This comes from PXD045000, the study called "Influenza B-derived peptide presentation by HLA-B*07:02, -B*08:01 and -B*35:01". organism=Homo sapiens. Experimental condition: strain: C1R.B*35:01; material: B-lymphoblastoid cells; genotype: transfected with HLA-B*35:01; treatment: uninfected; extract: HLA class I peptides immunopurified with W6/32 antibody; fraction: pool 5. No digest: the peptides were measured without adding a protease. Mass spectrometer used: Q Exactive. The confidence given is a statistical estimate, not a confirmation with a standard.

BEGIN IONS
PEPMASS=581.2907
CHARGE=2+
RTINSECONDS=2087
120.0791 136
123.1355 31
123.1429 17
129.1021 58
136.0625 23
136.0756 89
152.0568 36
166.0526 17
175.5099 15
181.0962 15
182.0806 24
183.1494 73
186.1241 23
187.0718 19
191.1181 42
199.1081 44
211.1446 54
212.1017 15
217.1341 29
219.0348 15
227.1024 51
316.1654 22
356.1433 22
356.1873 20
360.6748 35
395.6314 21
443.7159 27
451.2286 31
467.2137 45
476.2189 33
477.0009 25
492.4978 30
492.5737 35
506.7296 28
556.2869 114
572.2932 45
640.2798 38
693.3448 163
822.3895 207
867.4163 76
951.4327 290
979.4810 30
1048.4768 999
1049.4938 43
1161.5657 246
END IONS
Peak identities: 182.0806 -> y1, 556.2869 -> y4, 693.3448 -> y5, 822.3895 -> y6, 951.4327 -> y7, 476.2189 -> y7++, 1048.4768 -> y8, 211.1446 -> b2, 467.2137 -> y7-H2O++, 183.1494 -> a2, 1161.5657 -> prec, 199.1081 -> internal-PE-CO, 227.1024 -> internal-PE, 356.1433 -> internal-PEE, 120.0791 -> imm(F), 136.0756 -> imm(Y)
Top candidate: LPEEHARFY
Assignment confidence: 99%
PTMs: none; Monoisotopic mass: 1160.5615 Da; Share of listed intensity explained: 75%; Measured neutral mass: 1160.567 Da; Residues the ladder does not order: A6-F8